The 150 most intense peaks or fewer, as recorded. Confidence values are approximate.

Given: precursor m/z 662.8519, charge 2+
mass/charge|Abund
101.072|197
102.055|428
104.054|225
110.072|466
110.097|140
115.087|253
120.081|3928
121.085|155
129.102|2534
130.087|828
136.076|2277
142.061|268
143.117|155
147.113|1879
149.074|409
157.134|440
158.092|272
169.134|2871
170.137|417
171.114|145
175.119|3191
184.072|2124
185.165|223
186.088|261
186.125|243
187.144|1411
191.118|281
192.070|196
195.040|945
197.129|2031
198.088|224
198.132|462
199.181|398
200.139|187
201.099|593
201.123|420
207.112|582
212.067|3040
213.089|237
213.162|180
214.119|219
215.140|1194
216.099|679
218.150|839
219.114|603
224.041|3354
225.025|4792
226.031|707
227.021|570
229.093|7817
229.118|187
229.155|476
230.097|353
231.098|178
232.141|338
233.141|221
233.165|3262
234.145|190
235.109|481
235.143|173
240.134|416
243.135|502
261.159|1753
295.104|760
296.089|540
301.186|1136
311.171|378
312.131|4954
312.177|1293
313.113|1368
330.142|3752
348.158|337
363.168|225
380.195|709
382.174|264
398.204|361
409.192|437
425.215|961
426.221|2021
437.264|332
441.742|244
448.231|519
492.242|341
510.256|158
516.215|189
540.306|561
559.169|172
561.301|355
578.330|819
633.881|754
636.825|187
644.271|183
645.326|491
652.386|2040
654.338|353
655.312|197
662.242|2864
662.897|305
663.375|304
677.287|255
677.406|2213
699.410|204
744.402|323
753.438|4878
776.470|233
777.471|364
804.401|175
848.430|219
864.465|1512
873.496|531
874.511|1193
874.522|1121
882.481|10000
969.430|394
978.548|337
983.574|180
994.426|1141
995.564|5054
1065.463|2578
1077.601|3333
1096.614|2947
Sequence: NNTIETILNHR
Match confidence: confident, 99%
Could also be: nothing close
PTMs: none
Chemical formula: C55H93N19O19
Calculated monoisotopic mass: 1323.6895 Da
Share of listed intensity explained: 48%
Protein: FMN reductase (NADPH) (nfrA1, P39605)
Position in protein: 2-12
Organism: Bacillus subtilis
Observed mass: 1323.689 Da
Order not shown by the fragments: none
Peak labels:
imm E: 102.055
imm H: 110.072
y1-NH3+: 158.092
y1+: 175.119
internal TI-CO: 187.144
internal TI-H2O: 197.129
internal NT-H2O: 198.088
internal TI-H2O iso1: 198.132
a2+: 201.099
b2-NH3+: 212.067
internal ET-H2O: 213.089
internal TI: 215.140
internal NT: 216.099
b2+: 229.093
b2+ iso1: 230.097
internal ET: 231.098
internal IE: 243.135
b3-H2O+: 312.131
y2+: 312.177
b3-NH3+: 313.113
b3+: 330.142
y3-NH3+: 409.192
b4-H2O+: 425.215
y3+: 426.221
y7++: 441.742
y5+: 652.386
prec-NH3++: 654.338
b6-H2O+: 655.312
y6+: 753.438
y7-H2O+: 864.465
y7+: 882.481
y8+: 995.564
y9+: 1096.614

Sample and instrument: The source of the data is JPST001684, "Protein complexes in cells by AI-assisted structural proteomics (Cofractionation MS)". Organism: Bacillus subtilis subsp. subtilis str. 168. The sample: strain: 168. Digestion was done with trypsin. The spectra were recorded on Q Exactive.